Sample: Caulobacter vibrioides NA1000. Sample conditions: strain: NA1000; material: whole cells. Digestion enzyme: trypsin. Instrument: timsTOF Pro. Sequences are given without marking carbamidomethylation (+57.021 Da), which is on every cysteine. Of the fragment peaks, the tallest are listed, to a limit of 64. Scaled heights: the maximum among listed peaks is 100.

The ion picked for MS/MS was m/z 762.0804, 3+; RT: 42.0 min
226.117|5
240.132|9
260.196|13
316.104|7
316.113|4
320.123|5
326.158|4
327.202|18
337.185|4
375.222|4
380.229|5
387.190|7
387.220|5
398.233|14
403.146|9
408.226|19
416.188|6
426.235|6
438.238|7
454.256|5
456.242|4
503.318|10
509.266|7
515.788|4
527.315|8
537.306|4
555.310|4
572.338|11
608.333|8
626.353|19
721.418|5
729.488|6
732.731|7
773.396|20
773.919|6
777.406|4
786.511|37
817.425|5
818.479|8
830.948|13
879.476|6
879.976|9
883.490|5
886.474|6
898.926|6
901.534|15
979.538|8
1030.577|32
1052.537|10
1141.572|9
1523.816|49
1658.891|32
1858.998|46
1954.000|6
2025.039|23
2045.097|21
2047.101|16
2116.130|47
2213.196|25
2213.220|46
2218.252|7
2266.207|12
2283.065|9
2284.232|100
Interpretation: APASVTVISGQ(deam)EIEDGLIKDIK
Posterior probability: 95%
Also possible: n/a
Mods: deamidation on Q11
Error: -0.7 ppm
Intensity explained: 66%
Bond coverage: 17 of 21
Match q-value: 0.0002
Protein match: TonB-dependent outer membrane channel HutA (hutA, A0A0H3CA06)
Organism: Caulobacter vibrioides
Observed mass: 2283.219 Da
Residues whose order the peaks leave open: S9-G10, Q11-E12, I21-K22
Fragment annotation: 260.196 is y2, 375.222 is y3, 503.318 is y4, 729.488 is y6, 786.511 is y7, 901.534 is y8, 1030.577 is y9, 515.788 is y9++, 572.338 is y10++, 773.396 is y14++, 1658.891 is y15, 879.476 is y16++, 1858.998 is y17, 979.538 is y18++, 2045.097 is y19, 2116.130 is y20, 2213.196 is y21, 240.132 is b3, 426.235 is b5, 626.353 is b7, 883.490 is b10, 1141.572 is b12, 2025.039 is b20, 408.226 is b5-H2O, 509.266 is b6-H2O, 608.333 is b7-H2O, 721.418 is b8-H2O, 2284.232 is precursor, 316.113 is internal-GQ(deam)E, 387.190 is internal-ISGQ(deam), 403.146 is internal-SGQ(deam)E, 456.242 is internal-PASVT, 555.310 is internal-PASVTV, 879.976 is y16++ M+1